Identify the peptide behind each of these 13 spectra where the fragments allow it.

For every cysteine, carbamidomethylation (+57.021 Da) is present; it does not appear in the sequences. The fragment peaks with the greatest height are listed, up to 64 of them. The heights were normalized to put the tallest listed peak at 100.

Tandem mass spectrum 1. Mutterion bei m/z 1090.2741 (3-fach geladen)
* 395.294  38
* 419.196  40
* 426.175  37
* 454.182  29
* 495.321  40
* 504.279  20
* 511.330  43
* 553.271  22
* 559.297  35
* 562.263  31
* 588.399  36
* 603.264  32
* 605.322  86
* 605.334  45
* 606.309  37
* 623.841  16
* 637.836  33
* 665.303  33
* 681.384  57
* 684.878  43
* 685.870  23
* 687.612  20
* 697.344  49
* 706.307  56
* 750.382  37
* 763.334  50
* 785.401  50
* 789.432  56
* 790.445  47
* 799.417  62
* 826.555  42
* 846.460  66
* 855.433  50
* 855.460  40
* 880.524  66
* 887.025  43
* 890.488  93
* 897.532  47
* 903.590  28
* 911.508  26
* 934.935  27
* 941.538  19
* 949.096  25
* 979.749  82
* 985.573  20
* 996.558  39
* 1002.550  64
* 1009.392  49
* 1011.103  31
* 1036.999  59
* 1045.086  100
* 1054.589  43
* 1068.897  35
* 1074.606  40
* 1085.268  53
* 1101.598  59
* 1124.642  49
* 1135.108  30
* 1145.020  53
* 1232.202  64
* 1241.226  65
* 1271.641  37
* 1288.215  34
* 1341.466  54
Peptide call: KGGISNILEEMVVQPLLVSVSALTLATETVR selected as M+1
Est. probability: 70%
Other candidates: KGGISNILEEMVVQ(+0.98)PLLVSVSALTLATETVR - 10%; anything else - 20%
A deamidated peptide is hard to tell from a heavier isotope of the unmodified one.
Identified fragments (top candidate): 1045.086 is b20-H2O 2+, 890.488 is y8, 605.322 is y5, 846.460 is b16-NH3 2+, 789.432 is y7, 1074.606 is y10, 1271.641 is b12, 1288.215 is b25-NH3 2+, 911.508 is b17 2+, 685.870 is b13 2+, 504.279 is y4, 985.573 is y9-H2O

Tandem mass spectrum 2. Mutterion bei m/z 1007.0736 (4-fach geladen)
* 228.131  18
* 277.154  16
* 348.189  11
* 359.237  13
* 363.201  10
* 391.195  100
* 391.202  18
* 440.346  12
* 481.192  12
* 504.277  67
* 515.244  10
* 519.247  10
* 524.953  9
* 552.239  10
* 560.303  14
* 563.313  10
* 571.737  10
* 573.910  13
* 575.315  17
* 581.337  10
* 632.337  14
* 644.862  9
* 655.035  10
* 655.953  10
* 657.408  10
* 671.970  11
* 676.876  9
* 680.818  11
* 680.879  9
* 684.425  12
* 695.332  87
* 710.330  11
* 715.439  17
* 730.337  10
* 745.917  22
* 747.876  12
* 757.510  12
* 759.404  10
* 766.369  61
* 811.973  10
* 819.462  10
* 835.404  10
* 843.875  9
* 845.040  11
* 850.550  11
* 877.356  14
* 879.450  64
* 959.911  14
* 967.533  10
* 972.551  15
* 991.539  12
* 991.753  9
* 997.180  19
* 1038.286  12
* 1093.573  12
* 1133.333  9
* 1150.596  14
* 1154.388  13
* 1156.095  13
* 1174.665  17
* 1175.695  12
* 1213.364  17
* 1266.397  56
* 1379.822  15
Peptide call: NLYIAGFSLLLSFLLRR(+0.98)LVTLISQQATLLASNEAFK
Est. probability: 20%
Other candidates: NLYIAGFSLLLSFLLR(+0.98)RLVTLISQQATLLASNEAFK - 10%; anything else - 70%
The peaks do not settle the modification site.
Identified fragments (top candidate): 391.195 is b3, 695.332 is y6, 504.277 is b4, 879.450 is y8, 766.369 is y7, 228.131 is b2, 1174.665 is y32 3+, 575.315 is b5, 277.154 is y2-NH3, 632.337 is b6, 1093.573 is y10, 348.189 is y3-NH3, 363.201 is a3, 967.533 is y18 2+

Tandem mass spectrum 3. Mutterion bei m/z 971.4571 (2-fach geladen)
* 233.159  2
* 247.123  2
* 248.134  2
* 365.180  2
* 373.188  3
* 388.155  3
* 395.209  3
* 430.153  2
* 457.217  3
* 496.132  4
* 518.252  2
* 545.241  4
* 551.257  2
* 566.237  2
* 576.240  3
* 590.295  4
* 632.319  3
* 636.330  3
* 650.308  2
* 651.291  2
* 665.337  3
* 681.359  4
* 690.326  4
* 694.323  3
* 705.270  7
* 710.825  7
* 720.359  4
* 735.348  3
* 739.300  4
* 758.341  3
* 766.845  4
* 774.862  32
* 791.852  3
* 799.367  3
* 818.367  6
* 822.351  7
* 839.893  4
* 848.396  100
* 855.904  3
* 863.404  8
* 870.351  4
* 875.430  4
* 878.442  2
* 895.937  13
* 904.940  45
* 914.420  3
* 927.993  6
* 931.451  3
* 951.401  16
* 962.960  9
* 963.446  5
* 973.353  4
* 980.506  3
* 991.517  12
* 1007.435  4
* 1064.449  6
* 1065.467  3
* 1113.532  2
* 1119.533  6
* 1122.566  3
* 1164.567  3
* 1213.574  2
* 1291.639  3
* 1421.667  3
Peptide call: unassigned

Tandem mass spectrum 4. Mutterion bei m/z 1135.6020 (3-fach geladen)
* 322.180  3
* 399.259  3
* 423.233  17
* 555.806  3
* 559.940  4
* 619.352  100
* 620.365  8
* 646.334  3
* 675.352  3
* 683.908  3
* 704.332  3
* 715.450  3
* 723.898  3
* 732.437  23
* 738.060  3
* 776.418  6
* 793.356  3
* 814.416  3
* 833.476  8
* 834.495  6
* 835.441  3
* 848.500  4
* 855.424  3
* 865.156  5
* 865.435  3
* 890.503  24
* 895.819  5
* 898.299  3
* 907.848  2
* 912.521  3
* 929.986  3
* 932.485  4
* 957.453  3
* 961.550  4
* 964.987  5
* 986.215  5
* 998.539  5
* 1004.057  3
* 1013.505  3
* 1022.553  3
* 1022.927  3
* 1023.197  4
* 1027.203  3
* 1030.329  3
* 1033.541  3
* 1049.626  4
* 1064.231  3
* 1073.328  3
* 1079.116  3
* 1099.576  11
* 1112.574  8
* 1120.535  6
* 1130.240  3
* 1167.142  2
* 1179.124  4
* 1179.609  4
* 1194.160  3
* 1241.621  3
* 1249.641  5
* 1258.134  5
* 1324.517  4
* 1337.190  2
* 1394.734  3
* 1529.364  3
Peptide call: KNPFSFFAGIFQAWITALGTASSAGTLPVTFR selected as M+1
Est. probability: 55%
Other candidates: anything else - 45%
Identified fragments: 619.352 is y5, 890.503 is y8, 732.437 is y6, 423.233 is y3, 1099.576 is b20 2+, 833.476 is y7, 961.550 is y9, 399.259 is internal ITAL, 704.332 is b6-NH3

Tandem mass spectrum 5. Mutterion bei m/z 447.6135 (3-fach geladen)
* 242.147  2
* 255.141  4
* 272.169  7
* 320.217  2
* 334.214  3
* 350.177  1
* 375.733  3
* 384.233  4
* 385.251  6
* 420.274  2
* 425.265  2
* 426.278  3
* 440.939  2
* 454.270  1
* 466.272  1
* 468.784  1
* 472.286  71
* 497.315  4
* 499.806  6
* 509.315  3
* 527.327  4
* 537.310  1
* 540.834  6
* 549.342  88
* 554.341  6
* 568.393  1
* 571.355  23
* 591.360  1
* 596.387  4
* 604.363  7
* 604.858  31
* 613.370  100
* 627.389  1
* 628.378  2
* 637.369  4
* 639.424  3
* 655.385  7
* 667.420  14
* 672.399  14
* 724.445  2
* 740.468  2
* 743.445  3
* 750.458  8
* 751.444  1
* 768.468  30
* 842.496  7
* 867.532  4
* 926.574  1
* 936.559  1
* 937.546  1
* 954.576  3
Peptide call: none found

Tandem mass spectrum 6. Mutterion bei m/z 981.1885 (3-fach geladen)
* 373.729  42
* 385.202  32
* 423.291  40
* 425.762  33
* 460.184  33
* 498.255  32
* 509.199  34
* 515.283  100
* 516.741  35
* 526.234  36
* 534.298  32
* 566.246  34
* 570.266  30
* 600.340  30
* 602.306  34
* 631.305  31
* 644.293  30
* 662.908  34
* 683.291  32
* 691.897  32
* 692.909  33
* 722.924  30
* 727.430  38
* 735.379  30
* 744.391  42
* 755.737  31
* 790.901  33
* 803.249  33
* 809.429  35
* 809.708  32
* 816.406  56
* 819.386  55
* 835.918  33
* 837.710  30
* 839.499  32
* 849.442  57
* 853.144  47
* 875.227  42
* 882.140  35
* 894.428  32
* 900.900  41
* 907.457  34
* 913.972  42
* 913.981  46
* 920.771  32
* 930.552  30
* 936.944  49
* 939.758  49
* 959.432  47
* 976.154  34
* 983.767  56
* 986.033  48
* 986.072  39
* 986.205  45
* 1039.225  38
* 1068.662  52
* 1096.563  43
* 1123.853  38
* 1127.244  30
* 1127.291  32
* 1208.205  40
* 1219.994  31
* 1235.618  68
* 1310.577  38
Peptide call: MAAAPSELLPLPPLATTGSYRLLSRCR
Est. probability: 20%
Other candidates: DSATKILGEVTRPMSVHMPTVKICE(+14.02)K - 15%; DSATKILGEVTR(+14.02)PMSVHMPTVKICEK - 5%; DSATKILGE(+14.02)VTRPMSVHMPTVKICEK - 5%; anything else - 55%
Identified fragments (top candidate): 735.379 is y12 2+

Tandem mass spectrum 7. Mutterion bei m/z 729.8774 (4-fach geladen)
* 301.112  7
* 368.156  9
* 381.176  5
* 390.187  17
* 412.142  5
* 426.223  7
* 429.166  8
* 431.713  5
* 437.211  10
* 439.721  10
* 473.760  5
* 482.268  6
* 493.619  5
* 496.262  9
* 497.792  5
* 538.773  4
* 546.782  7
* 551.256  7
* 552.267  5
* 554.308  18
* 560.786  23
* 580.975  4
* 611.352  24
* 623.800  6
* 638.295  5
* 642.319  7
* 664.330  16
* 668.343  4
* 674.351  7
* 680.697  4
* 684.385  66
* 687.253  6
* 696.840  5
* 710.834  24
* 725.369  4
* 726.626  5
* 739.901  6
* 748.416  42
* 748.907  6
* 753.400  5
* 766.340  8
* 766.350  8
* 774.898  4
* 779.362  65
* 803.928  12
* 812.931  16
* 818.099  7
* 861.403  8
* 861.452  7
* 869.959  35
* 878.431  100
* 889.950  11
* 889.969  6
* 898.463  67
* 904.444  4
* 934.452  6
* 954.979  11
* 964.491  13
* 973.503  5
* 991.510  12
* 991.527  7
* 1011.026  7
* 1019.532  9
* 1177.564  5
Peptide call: no reliable match

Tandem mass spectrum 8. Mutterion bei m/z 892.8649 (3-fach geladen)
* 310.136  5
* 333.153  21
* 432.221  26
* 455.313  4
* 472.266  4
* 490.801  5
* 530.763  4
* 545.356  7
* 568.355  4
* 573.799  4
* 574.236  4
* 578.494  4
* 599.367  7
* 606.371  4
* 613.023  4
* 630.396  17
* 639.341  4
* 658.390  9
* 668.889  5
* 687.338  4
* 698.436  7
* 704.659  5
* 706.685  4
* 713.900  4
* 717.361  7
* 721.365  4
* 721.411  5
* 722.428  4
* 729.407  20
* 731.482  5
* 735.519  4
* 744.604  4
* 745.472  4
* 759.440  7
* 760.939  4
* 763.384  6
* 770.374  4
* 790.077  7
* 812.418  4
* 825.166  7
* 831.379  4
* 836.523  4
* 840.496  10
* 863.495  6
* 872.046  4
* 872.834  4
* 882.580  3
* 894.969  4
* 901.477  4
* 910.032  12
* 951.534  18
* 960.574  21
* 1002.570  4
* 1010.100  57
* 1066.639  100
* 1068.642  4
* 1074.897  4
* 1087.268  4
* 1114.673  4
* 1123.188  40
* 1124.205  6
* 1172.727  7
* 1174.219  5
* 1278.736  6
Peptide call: none found

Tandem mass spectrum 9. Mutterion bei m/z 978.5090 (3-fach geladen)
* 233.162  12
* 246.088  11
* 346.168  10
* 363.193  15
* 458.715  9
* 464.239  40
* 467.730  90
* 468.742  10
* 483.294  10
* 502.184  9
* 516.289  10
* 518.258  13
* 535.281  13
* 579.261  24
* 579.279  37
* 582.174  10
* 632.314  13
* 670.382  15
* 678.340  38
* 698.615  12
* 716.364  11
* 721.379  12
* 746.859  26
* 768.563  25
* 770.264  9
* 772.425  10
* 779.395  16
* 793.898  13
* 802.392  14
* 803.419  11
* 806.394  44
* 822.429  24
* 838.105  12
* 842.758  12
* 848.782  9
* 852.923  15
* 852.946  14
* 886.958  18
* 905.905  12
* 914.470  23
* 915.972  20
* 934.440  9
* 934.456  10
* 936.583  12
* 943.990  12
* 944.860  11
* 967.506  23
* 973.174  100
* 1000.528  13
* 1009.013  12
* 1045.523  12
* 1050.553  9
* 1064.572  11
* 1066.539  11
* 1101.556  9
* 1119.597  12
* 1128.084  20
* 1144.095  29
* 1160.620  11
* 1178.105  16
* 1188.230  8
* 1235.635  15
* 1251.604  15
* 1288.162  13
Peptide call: FLEQQNQVLQTKWELLQQVDTSTR selected as M+1
Est. probability: 80%
Other candidates: FLEQQ(+0.98)NQVLQTKWELLQQVDTSTR - 5%; anything else - 15%
A deamidated peptide is hard to tell from a heavier isotope of the unmodified one.
Identified fragments (top candidate): 467.730 is y8 2+, 806.394 is y7, 464.239 is y4, 678.340 is y6, 579.279 is y5, 1144.095 is y19 2+, 822.429 is b13 2+, 1128.084 is b18 2+, 886.958 is b14 2+, 363.193 is y3, 852.946 is y14 2+, 793.898 is y13-NH3 2+, 518.258 is b4, 1119.597 is b18-NH3 2+, 233.162 is a2, 1160.620 is y10, 346.168 is y3-NH3, 934.456 is y8

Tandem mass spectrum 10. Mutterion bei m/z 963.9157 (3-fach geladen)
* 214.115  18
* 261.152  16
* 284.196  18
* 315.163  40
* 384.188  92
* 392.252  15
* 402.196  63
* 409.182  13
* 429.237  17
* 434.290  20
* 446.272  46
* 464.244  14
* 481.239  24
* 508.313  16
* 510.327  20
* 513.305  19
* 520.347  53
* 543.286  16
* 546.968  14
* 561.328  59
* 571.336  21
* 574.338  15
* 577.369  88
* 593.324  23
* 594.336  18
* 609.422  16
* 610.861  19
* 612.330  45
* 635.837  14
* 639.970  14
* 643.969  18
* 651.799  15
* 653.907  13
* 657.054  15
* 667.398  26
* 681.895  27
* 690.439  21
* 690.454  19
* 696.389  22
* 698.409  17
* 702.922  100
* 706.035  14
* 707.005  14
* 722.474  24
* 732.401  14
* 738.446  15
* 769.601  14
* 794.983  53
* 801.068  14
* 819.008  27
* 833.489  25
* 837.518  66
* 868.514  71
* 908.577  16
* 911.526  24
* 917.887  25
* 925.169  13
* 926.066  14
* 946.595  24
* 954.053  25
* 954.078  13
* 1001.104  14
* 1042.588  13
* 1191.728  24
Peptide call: NVTSPLPSLLVVIAAIFIGFFLGKFIL
Est. probability: 90%
Mass error: +2.4 ppm; Protein: Vesicle-associated membrane protein-associated protein A (Vapa, Q9Z270)
Identified fragments: 384.188 is b4-H2O, 577.369 is y5, 837.518 is y7, 402.196 is b4, 520.347 is y4, 446.272 is internal FLGK, 612.330 is b6, 315.163 is b3, 481.239 is b5-H2O, 510.327 is internal PSLLV, 690.454 is y6, 214.115 is b2, 284.196 is internal VIA, 508.313 is internal PLPSL, 392.252 is y3, 926.066 is y17-NH3 2+

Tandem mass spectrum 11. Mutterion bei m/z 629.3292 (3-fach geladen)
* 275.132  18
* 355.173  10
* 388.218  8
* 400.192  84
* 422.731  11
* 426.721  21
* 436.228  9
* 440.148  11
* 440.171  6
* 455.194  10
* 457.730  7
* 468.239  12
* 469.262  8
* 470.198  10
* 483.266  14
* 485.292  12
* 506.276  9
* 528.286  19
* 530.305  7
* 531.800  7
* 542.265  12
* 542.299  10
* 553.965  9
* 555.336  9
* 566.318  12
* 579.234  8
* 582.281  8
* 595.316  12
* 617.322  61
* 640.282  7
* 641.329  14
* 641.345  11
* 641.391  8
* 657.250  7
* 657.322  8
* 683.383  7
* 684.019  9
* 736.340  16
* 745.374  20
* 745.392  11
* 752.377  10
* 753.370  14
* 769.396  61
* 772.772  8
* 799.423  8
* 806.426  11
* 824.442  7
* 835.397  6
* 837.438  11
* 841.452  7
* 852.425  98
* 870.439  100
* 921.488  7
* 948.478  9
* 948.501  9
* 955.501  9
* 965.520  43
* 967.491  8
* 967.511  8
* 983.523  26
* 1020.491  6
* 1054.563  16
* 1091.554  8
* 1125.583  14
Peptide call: VDSTAKVAEIEHAEKEK selected as M+2
Est. probability: 50%
Other candidates: anything else - 50%
Identified fragments: 870.439 is y7, 852.425 is y7-H2O, 965.520 is y8-H2O, 983.523 is y8, 426.721 is y7-H2O 2+, 528.286 is y14 3+, 1125.583 is b11-H2O, 388.218 is internal STAK, 683.383 is b7-H2O

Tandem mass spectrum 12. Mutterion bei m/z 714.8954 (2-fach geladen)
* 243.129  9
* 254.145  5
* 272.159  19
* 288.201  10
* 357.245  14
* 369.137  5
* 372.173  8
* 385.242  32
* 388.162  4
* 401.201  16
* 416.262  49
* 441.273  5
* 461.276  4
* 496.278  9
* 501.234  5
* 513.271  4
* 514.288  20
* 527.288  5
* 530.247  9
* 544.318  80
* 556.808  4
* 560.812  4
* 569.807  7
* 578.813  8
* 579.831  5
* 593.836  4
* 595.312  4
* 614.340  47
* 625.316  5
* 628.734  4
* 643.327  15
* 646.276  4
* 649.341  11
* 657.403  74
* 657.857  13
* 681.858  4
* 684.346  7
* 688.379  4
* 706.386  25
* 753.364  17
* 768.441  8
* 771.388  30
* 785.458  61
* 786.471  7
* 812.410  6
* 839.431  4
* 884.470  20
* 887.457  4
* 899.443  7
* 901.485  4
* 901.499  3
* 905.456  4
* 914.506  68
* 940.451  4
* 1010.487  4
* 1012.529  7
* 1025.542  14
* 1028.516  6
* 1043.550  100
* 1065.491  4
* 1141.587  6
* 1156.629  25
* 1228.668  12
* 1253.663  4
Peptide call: STKRAIEPCLPR selected as M+1
Est. probability: 50%
Other candidates: anything else - 50%
Identified fragments: 1043.550 is b9, 544.318 is b5, 657.403 is b6, 771.388 is y6, 1156.629 is b10, 884.470 is y7, 753.364 is y6-H2O, 578.813 is b10 2+, 768.441 is b7-H2O, 569.807 is b10-H2O 2+, 625.316 is y5-NH3, 527.288 is b5-NH3, 513.271 is b9-H2O 2+, 1253.663 is b11

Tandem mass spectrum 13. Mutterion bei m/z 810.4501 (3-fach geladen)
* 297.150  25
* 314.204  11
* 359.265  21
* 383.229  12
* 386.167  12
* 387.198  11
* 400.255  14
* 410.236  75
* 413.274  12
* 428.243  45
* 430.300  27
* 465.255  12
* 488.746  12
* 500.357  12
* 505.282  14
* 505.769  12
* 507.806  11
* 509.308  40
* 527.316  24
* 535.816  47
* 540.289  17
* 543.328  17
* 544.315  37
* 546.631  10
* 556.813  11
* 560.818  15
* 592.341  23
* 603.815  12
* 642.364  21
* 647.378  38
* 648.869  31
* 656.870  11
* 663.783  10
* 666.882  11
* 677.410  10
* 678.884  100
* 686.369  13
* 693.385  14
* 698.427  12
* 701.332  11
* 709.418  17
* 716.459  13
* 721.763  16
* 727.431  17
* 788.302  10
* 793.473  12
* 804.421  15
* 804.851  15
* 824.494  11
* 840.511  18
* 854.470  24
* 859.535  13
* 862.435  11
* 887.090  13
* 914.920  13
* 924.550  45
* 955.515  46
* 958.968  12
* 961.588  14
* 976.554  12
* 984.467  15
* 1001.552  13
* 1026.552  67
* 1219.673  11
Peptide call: AAATLVSLLTFMIAATYNFAVLK
Est. probability: 90%
Mass error: -6.4 ppm
Identified fragments: 410.236 is b5-H2O, 1026.552 is y9, 955.515 is y8, 428.243 is b5, 509.308 is b6-H2O, 430.300 is y4, 297.150 is b4-H2O, 527.316 is b6, 854.470 is y7, 359.265 is y3, 840.511 is b9, 709.418 is b8-H2O, 540.289 is y10-H2O 2+, 727.431 is b8, 400.255 is a5, 1001.552 is y18 2+, 413.274 is y4-NH3, 1219.673 is b12, 314.204 is internal TLV

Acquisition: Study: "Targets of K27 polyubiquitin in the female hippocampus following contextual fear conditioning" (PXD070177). Source species: Rattus norvegicus. Protein digestion was performed with trypsin. MS/MS acquired on Bruker Daltonics timsTOF series.